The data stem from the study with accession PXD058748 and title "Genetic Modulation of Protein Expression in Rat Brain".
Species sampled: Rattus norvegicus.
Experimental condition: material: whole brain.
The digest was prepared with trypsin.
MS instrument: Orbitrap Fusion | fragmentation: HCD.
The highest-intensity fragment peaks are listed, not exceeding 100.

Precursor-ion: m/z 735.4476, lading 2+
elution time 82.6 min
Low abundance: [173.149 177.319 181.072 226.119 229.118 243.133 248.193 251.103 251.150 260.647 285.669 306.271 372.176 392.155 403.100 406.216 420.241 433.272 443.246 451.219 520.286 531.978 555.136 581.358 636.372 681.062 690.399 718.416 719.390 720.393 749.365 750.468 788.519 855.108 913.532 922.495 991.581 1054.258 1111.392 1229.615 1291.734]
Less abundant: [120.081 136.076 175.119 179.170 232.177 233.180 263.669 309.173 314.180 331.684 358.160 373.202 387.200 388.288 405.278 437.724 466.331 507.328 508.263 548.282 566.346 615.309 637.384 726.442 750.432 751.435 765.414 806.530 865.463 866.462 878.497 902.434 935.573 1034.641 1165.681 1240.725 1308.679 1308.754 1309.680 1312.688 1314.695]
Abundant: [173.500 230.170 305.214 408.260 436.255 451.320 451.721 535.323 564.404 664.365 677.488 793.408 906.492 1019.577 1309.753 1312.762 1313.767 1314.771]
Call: [TMTpro]-MVEEILK[TMTpro]
Assignment confidence: 99%
Mods: a TMTpro tag on the N-terminus and a TMTpro tag on K7 | Precursor mass error: -0.9 ppm | Share of listed intensity explained: 50% | Cleavages seen: 6 of 6 | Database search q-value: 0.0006 | Protein match: Fibrinogen gamma chain (Fgg, P02680) | Protein positions: 115-121 | Organism: Rattus norvegicus | Observed mass: 1468.881 Da | Order taken from the database: none
Matched peaks: b4 at 793.408 | y1 at 451.320 | b1 at 436.255 | b5 at 906.492 | y2 at 564.404 | tag ion at 305.214 | b2 at 535.323 | b3 at 664.365 | b6 at 1019.577 | y3 at 677.488 | a1 at 408.260 | y4 at 806.530 | a4 at 765.414 | a5 at 878.497 | y6 at 1034.641 | y5 at 935.573 | a2 at 507.328 | int VEE at 358.160 | parent-H2O++ at 726.442 | y4-H2O at 788.519 | int EI at 243.133 | int VE at 229.118 | a3 at 636.372 | int EEI at 372.176 | a6 at 991.581